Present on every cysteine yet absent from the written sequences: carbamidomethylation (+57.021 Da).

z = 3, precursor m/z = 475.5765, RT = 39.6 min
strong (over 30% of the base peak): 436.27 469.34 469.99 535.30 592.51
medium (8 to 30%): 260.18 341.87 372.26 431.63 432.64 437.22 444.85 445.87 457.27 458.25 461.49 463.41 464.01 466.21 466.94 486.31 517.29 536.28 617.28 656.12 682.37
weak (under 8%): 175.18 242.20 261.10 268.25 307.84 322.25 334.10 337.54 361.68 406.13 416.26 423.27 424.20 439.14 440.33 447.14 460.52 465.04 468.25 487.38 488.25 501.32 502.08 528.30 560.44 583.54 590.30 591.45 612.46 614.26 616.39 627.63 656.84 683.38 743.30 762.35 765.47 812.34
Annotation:
| m/z | ion |
|---|---|
| 175.18 | y1+ |
| 242.20 | b2+ |
| 307.84 | b5++ |
| 322.25 | y2+ |
| 341.87 | y5++ |
| 372.26 | b6++ |
| 436.27 | y3+ |
| 437.22 | y3+ isotope |
| 445.87 | b7++ |
| 461.49 | y7-H2O++ |
| 468.25 | b4-H2O+ |
| 486.31 | b4+ |
| 487.38 | b4+ isotope |
| 517.29 | y4-H2O+ |
| 535.30 | y4+ |
| 536.28 | y4+ isotope |
| 592.51 | y9++ |
| 614.26 | b5+ |
| 682.37 | y5+ |
| 683.38 | y5+ isotope |
| 743.30 | b6+ |
Likeliest peptide: LKEN[+0.9840]QEFVNFR
Conf.: very likely, 95%
Chemical formula: C64H97N17O20; Monoisotopic mass: 1423.7096 Da; Mass error: -1.3 ppm; Intensity explained: 36%; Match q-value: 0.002; Order taken from the database: L1-K2, E3-N4

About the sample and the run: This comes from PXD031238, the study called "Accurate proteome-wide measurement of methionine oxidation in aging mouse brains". The sample analysed here came from Mus musculus. Sample conditions: strain: C57BL/6; material: brain cortex. The proteins were cleaved with trypsin. Mass spectrometer Orbitrap Fusion Lumos, fragmentation CID. Fragments were measured at unit resolution, so match them within 0.5 m/z.